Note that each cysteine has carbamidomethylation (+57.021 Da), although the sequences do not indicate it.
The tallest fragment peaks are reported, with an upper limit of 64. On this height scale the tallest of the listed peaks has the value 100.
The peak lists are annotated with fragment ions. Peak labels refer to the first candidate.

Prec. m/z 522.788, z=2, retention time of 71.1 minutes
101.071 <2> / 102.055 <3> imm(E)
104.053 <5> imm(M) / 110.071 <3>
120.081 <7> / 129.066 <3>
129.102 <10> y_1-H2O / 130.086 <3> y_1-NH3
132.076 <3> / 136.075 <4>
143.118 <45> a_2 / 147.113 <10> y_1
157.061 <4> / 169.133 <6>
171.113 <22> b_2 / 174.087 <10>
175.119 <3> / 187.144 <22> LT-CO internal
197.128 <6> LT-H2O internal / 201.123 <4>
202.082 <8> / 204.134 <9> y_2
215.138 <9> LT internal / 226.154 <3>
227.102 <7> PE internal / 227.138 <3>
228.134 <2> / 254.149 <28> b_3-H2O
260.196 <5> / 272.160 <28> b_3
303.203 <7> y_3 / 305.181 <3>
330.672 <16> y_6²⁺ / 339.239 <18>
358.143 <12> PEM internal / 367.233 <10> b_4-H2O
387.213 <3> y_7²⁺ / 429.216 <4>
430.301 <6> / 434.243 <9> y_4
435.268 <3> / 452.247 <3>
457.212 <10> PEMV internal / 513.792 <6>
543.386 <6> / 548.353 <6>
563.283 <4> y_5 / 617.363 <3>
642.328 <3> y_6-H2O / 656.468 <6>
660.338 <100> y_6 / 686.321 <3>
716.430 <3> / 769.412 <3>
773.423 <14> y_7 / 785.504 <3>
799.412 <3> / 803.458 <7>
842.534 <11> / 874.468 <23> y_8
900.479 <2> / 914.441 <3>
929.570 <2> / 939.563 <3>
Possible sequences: {"GLTLPEMVGK": 0.90}
Molecular formula: C46H81N11O14S; Share of listed intensity explained: 70%; Observed mass: 1043.561 Da; Stretches of unproven order: G1-L2
Looks chimeric with: NSGEILGIIK (2+), giving b_2 202.08, y_2 260.20, y_4 430.30, y_5 543.39, y_6 656.47, y_8 842.53, y_9 929.57

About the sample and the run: The enzyme used for digestion was trypsin. Mass spectrometer: Orbitrap Exploris 480. Fragmentation method: HCD.